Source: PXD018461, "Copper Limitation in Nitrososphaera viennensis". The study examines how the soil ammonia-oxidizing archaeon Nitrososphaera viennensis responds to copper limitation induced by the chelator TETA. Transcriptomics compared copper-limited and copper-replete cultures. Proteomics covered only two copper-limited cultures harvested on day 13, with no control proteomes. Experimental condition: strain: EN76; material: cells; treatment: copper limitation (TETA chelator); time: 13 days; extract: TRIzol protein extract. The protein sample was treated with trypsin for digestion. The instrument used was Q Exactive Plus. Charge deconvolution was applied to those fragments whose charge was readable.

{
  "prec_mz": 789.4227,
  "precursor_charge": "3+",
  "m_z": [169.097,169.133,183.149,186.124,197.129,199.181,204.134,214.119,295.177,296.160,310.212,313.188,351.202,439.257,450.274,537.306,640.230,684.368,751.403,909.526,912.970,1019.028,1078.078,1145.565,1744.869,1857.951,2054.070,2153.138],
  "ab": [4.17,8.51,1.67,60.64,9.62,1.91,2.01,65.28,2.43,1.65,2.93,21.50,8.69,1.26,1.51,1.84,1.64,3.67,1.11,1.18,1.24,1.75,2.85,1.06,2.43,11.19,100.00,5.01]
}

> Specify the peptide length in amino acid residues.
Number of residues: 21.

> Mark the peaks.
ion	m/z
y2	204.134
y3	351.202
y4	450.274
y5	537.306
y6	684.368
y10	1145.565
y15	1744.869
y16	1857.951
y18	2054.070
y19	2153.138
b2	214.119
b3	313.188
y18-NH3²⁺	1019.028
b3-H2O	295.177
b3-NH3	296.160
b14-H2O²⁺	751.403
a2	186.124
internal VP-CO	169.133
internal VP	197.129
internal PVL	310.212
internal PVLE	439.257

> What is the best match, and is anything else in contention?
NVVPVLEDARKPNSYFSVFGK
Chance of being right: 99%
Next best: none

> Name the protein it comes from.
Fibrillarin-like rRNA/tRNA 2'-O-methyltransferase (flpA, A0A060HKK7), residues 130 to 150.